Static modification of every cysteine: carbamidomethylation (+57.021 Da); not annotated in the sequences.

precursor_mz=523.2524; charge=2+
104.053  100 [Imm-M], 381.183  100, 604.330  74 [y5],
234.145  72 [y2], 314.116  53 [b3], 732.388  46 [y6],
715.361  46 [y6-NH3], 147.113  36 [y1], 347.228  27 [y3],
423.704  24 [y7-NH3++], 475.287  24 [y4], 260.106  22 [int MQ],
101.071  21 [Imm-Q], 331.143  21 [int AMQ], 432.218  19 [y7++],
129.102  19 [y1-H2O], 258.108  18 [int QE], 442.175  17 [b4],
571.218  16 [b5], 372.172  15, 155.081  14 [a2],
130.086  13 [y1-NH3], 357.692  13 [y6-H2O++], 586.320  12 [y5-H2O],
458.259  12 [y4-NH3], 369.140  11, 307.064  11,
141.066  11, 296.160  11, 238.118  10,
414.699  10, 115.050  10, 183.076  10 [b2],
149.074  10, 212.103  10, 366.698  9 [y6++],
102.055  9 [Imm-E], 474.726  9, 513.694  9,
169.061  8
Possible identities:
1. (pyro)-QAMQEQLSK	0.99
Modifications: cyclisation to pyroglutamate on the N-terminus | Explained intensity: 76% | Bonds covered: 7 of 8 | From protein: U3 small nucleolar RNA-associated protein 14 homolog A (UTP14A, Q9BVJ6) | Position in protein: 321-329 | Precursor neutral mass: 1044.490 Da

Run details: The origin of the sample is Homo sapiens. Experimental condition: material: cells; strain: 143B.TK- and its rho0 derivative (mixed); method: SILAC labelling, Q Exactive; silac mix: rho0 cells versus parental 143B.TK- cells. Proteins were cut into peptides with trypsin. Note that fragmentation was by HCD.